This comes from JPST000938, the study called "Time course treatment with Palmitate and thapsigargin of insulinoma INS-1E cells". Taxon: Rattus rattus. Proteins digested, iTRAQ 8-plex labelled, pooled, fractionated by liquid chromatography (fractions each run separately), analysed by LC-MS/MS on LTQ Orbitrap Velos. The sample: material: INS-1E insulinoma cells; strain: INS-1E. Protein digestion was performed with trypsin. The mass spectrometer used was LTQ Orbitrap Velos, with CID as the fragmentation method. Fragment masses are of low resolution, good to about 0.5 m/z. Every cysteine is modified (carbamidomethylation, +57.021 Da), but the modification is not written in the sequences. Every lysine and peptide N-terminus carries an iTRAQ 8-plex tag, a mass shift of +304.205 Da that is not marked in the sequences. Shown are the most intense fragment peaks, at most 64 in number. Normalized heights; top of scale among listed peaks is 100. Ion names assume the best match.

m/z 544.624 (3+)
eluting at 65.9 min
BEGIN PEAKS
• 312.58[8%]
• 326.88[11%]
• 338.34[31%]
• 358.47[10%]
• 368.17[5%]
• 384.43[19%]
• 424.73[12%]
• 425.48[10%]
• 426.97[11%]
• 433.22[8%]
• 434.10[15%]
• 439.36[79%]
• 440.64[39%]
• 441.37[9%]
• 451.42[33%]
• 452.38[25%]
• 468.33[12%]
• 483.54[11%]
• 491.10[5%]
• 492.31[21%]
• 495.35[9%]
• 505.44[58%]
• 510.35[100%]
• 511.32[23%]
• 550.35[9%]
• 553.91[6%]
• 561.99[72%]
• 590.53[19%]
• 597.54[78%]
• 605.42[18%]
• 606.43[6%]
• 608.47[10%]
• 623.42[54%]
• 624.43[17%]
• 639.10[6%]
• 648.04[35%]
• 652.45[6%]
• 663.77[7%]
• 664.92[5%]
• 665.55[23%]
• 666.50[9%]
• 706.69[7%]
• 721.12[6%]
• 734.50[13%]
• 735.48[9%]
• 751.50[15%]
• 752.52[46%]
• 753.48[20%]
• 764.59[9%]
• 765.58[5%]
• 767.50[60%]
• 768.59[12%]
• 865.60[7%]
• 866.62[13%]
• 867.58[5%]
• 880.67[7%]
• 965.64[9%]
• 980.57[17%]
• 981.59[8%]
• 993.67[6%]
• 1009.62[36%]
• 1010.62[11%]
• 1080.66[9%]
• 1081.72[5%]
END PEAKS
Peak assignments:
338.34 → y2+ +YR
439.36 → y3+ +T
510.35 → y4+ +A
623.42 → y5+ +I
752.52 → y6+ +E
865.60 → y7+ +I
433.22 → y7++
980.57 → y8+ +D
491.10 → y8++
468.33 → b1+ +M(diox)
652.45 → b3+ +AL
767.50 → b4+ +D
880.67 → b5+ +I
440.64 → b5++
1009.62 → b6+ +E
505.44 → b6++
561.99 → b7++ +I
597.54 → b8++ +A
648.04 → b9++ +T
492.31 → y4-H2O+
605.42 → y5-H2O+
734.50 → y6-H2O+
639.10 → b9-H2O++
511.32 → y4+ 13C
753.48 → y6+ 13C
768.59 → b4+ 13C
981.59 → y8+ 13C
1010.62 → b6+ 13C
Sequence: M(diox)ALDIEIATYR
Certainty: good, 90%
Calculated mass: 1630.8543 Da; Intensity explained: 69%; Neutral mass: 1630.850 Da